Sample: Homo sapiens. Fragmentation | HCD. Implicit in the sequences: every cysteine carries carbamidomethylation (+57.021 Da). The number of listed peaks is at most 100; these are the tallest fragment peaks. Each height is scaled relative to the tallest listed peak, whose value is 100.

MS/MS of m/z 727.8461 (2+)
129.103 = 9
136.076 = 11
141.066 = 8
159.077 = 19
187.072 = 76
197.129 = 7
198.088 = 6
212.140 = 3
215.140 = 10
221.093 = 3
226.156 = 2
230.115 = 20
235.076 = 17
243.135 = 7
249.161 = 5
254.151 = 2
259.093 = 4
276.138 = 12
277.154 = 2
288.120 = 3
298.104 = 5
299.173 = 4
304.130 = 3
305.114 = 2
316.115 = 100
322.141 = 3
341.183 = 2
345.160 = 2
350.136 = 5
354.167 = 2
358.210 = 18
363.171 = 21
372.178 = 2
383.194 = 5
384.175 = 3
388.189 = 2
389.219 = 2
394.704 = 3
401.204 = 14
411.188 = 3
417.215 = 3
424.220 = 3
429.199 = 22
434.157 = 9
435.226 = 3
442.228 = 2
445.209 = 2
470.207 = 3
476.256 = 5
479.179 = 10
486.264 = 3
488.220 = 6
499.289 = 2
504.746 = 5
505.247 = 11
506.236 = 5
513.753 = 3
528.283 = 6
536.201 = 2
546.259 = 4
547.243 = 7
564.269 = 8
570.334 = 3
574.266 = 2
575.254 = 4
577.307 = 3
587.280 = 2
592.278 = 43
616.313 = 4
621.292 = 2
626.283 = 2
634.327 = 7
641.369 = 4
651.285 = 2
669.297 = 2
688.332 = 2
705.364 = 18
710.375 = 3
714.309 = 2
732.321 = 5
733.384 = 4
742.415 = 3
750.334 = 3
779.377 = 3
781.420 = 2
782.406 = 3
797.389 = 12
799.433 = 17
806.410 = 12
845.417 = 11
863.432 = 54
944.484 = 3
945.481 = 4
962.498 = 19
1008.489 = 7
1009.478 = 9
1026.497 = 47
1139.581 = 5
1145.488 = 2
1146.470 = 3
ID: GEEIYGTISM(+15.99)KPN
Conf.: secure, 99%
Monoisotopic mass: 1453.6759 Da | Explained intensity: 78% | Species: Homo sapiens | Observed mass: 1453.678 Da
Peak assignments:
230.115 y2
358.210 y3
505.247 y4
592.278 y5
705.364 y6
806.410 y7
863.432 y8
1026.497 y9
513.753 y9++
1139.581 y10
187.072 b2
316.115 b3
429.199 b4
750.334 b7
341.183 y3-NH3
488.220 y4-NH3
528.283 y5-CH4SO
574.266 y5-H2O
575.254 y5-NH3
688.332 y6-NH3
742.415 y7-CH4SO
394.704 y7-H2O++
799.433 y8-CH4SO
962.498 y9-CH4SO
1008.489 y9-H2O
1009.478 y9-NH3
504.746 y9-H2O++
298.104 b3-H2O
411.188 b4-H2O
732.321 b7-H2O
159.077 a2
288.120 a3
401.204 a4
197.129 internal-TI-H2O
215.140 internal-TI
221.093 internal-YG
226.156 internal-KP
235.076 internal-SM(+15.99)
243.135 internal-EI
249.161 internal-IY-CO
259.093 internal-EE
276.138 internal-M(+15.99)K
277.154 internal-IY
304.130 internal-YGT-H2O
322.141 internal-YGT
345.160 internal-SM(+15.99)K-H2O
354.167 internal-EEI-H2O
363.171 internal-SM(+15.99)K
372.178 internal-EEI
435.226 internal-IYGT
476.256 internal-ISM(+15.99)K
136.076 Imm-Y